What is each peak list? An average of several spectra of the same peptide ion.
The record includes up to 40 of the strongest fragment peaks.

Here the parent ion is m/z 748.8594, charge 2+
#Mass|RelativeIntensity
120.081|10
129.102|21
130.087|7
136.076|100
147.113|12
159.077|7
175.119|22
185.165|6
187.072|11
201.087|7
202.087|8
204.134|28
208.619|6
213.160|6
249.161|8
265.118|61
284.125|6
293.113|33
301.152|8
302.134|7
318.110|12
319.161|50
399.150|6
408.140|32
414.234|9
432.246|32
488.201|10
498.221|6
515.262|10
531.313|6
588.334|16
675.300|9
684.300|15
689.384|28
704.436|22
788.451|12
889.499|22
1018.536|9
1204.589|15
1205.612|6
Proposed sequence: YEDAETVTGVIN[Deamidated]GK
Reliability: 99%
Lower-ranked matches: none in contention
Modifications: deamidation on N12
Intensity explained: 76%
Protein match: Small ribosomal subunit protein bS1 (rpsA, P0AG67)
Location: 102-115
Ion assignments: 129.10 (y1-H2O); 130.09 (y1-NH3); 136.08 (imm. Y); 147.11 (y1); 159.08 (internal-TG); 185.17 (internal-VI-CO); 187.07 (internal-DA); 201.09 (internal-AE); 204.13 (y2); 213.16 (internal-VI); 265.12 (a2); 293.11 (b2); 301.15 (y3-H2O); 302.13 (y3-NH3); 319.16 (y3); 408.14 (b3); 414.23 (y4-H2O); 432.25 (y4); 531.31 (y5); 588.33 (y6); 689.38 (y7); 788.45 (y8); 889.50 (y9); 1018.54 (y10)

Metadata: The sample was prepared from Escherichia coli. The technique used to fragment the peptides was HCD.